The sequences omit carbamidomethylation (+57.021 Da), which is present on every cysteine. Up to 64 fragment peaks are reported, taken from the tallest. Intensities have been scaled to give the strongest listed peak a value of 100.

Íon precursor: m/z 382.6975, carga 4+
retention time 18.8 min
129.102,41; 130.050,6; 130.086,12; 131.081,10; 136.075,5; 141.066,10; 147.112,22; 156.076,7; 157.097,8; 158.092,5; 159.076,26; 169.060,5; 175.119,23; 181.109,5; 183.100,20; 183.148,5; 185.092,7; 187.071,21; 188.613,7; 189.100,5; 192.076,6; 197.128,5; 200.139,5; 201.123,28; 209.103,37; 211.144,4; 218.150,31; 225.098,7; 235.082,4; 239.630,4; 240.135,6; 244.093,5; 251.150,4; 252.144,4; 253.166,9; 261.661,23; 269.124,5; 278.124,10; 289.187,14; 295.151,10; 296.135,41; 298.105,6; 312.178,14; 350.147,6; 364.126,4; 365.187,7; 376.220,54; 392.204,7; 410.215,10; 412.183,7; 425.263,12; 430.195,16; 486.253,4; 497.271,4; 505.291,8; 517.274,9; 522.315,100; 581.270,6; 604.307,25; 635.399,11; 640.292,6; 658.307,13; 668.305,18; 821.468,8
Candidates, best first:
1. AHSPQGEGEIPLHR, probability 99%
Modified residues: none
Formula: C65H102N22O21
Theoretical neutral mass: 1526.7590 Da
Error: +1.2 ppm
Intensity explained: 37%
Backbone bonds with an ion: 9 of 13
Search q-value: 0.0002
Measured neutral mass: 1526.761 Da
Residues whose order the peaks leave open: P4-E7, G8-E9
Assignments: 175.119 y1, 312.178 y2, 425.263 y3, 522.315 y4, 261.661 y4++, 635.399 y5, 821.468 y7, 486.253 y13+++, 209.103 b2, 296.135 b3, 158.092 y1-NH3, 295.151 y2-NH3, 505.291 y4-NH3, 278.124 b3-H2O, 181.109 a2, 244.093 internal GEG, 412.183 internal PQGE

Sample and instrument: Derived from Mus musculus. Conditions of this sample: strain: C57; material: sensorimotor cortex homogenate; treatment: alpha-synuclein preformed fibrils; time: 3 months post-injection; extract: phosphopeptide enrichment (PolyMAC). Enzyme used for proteolysis: trypsin. The instrument in this experiment was Orbitrap Fusion Lumos; ions were fragmented by HCD.